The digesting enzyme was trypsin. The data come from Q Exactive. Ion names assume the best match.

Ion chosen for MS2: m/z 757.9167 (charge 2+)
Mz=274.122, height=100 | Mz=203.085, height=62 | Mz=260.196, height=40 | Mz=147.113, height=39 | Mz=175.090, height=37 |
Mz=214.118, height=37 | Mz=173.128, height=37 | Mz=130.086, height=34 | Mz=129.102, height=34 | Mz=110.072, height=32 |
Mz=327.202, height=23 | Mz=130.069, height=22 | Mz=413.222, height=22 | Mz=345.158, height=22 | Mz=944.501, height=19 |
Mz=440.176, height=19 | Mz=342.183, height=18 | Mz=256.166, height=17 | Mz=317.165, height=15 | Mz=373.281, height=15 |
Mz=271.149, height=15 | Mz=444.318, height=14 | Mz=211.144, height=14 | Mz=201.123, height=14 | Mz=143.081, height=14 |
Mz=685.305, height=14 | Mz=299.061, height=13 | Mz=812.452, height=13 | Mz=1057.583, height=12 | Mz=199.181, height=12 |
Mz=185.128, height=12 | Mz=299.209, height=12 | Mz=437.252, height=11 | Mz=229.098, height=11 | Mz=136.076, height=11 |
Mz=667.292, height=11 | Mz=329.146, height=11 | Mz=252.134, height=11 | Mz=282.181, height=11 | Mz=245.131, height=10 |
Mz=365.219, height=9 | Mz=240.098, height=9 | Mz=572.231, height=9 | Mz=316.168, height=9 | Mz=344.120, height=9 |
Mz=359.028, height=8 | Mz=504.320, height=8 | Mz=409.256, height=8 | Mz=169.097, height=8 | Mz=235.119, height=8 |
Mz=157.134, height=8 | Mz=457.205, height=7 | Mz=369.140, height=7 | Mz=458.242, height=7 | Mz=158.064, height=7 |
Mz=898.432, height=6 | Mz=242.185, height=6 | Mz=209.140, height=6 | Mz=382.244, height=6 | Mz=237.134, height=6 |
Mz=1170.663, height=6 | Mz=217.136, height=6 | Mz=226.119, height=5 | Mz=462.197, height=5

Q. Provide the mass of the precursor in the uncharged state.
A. 1513.819 Da, found by subtracting 1.00728 from the m/z and multiplying the difference by 2.

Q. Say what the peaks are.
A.
147.11  y1+
260.20  y2+
373.28  y3+
444.32  y4+
944.50  y8+
1057.58  y9+
1170.66  y10+
203.09  b2+
274.12  b3+
345.16  b4+
458.24  b5+
129.10  y1-H2O+
130.09  y1-NH3+
242.19  y2-H2O+
812.45  y7-NH3+
175.09  a2+
317.17  a4+
214.12  int AAA
256.17  int AAL
327.20  int AAAL
329.15  int QEA
457.21  int QQEA

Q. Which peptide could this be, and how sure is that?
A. MAAALLDQQEAILK
Reliability: 99%
Alternative assignments: none found

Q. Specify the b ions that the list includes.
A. b2, b3, b4 and b5.

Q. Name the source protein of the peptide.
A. Gamma-glutamyl phosphate reductase (proA, A0A0B6AVW8), residues 33 to 46.

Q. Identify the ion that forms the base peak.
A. Ion b3+ is the peak at m/z 274.122: the first 3 residues (MAA), charge 1+.